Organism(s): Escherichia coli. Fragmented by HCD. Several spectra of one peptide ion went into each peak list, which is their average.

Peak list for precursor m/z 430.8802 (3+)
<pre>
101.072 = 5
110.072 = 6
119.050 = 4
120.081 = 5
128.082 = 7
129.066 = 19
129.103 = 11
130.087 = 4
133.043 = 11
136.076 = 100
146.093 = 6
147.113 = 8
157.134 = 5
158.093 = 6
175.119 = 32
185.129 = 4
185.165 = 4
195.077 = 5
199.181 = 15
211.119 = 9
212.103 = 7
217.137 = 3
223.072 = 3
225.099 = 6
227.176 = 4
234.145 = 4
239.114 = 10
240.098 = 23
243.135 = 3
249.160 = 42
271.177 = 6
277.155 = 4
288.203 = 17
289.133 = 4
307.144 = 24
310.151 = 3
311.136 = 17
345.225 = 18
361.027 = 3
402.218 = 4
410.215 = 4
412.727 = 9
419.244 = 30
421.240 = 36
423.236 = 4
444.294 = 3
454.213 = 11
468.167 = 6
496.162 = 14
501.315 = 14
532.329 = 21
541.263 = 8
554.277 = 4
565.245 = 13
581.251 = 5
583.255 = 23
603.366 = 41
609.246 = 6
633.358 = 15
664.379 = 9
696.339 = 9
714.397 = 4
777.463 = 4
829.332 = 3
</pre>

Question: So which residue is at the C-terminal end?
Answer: Arginine (R)

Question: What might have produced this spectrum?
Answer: EC[+57.0215]SHIYGVGLR - very high

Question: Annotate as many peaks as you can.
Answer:
110.072,imm H
133.043,imm C(cam)
136.076,imm Y
158.093,y1-17
175.119,y1
271.177,y2-17
288.203,y2
345.225,y3
444.294,y4
496.162,b4-18
501.315,y5
609.246,b5-18
664.379,y6
777.463,y7
829.332,b7-18

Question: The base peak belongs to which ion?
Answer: m/z 136.076 = imm Y; the immonium ion of tyrosine.

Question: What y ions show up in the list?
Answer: y1, y2, y3, y4, y5, y6 and y7.

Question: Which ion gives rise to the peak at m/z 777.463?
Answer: Identity of m/z 777.463: y7 - the last 7 residues (IYGVGLR), charge 1+.